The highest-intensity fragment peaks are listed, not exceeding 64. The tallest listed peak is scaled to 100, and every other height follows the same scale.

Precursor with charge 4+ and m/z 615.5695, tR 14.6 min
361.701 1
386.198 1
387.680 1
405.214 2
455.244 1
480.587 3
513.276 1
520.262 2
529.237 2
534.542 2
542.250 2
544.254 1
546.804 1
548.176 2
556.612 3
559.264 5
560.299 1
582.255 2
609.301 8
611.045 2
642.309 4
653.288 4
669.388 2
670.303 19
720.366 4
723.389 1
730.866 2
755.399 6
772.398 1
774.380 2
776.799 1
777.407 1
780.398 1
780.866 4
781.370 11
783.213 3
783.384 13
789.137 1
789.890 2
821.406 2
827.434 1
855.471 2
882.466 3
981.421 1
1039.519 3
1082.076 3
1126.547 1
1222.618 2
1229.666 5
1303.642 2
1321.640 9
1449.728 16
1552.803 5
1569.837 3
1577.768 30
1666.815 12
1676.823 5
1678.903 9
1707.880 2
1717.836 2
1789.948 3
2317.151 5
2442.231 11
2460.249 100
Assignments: 582.255: y4 | 653.288: y5 +A | 981.421: y8 +AEQ | 1321.640: y11 +ARL | 1449.728: y12 +K | 1577.768: y13 +Q | 1789.948: y15 +LV | 542.250: b4 | 670.303: b5 +Q | 783.384: b6 +L | 882.466: b7 +V | 1678.903: b14 | 560.299: b14^3+ | 1082.076: b18^2+ | 1303.642: y11-18 | 780.398: y13-18^2+ | 755.399: a6
Possible identities:
  (ac)-VDREQLVQKARLAEQAERYD	almost certain
Modified residues: acetylation on the N-terminus | Chemical formula: C104H171N33O36 | Calculated mass: 2458.2564 Da | Matched intensity: 35% | Cleavages seen: 11 of 19 | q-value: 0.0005 | Protein: 14-3-3 protein gamma (Ywhag, P61982) | Protein positions: 2-21 | Taxon: Mus musculus | Residues whose order the peaks leave open: V1-E4, A10-L12, A13-E14, E17-R18, Y19-D20

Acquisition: Sample species: Mus musculus. Neuropeptides in the extracellular space of mouse primary somatosensory cortex were sampled in vivo with a membrane-free silicon nanodialysis probe and analysed by LC-MS (DDA-PASEF discovery, PRM-PASEF targeted). Somatosensory cortex tissue extracts were analysed by DDA to build a spectral library and to compare peptides with local mRNA expression. The peptides went into the measurement without being digested by a protease. Spectra were acquired on timsTOF Pro.